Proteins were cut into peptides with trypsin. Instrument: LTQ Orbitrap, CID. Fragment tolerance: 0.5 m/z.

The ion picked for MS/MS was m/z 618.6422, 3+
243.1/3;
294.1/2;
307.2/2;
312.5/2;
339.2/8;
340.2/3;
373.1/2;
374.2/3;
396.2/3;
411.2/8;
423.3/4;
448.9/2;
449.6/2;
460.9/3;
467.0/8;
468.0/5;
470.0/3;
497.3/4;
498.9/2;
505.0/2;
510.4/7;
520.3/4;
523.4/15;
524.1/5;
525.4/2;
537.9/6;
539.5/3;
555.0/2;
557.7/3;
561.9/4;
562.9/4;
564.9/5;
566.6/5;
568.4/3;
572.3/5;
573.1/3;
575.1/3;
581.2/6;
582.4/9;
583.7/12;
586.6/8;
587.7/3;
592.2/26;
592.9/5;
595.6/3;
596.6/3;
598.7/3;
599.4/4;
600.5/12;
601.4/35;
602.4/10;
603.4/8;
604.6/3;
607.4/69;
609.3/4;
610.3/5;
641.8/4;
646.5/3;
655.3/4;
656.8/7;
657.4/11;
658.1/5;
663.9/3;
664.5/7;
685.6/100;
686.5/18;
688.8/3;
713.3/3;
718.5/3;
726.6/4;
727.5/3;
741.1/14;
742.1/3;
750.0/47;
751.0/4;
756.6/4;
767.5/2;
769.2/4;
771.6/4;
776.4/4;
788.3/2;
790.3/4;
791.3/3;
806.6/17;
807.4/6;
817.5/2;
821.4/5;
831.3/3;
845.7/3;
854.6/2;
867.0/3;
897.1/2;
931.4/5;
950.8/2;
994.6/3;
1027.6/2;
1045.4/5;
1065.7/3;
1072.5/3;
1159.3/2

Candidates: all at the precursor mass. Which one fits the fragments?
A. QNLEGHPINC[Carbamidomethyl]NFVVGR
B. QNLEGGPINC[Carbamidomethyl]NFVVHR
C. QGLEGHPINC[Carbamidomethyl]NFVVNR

Candidate B: QNLEGGPINC[Carbamidomethyl]NFVVHR.

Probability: 99%
Peak identities: 685.6 -> y12++, 750.0 -> y13++, 806.6 -> y14++, 523.4 -> y8++, 741.1 -> y13-H2O++, 657.4 -> y5, 582.4 -> b6-NH3, 411.2 -> y3, 510.4 -> y4, 931.4 -> y7, 243.1 -> b2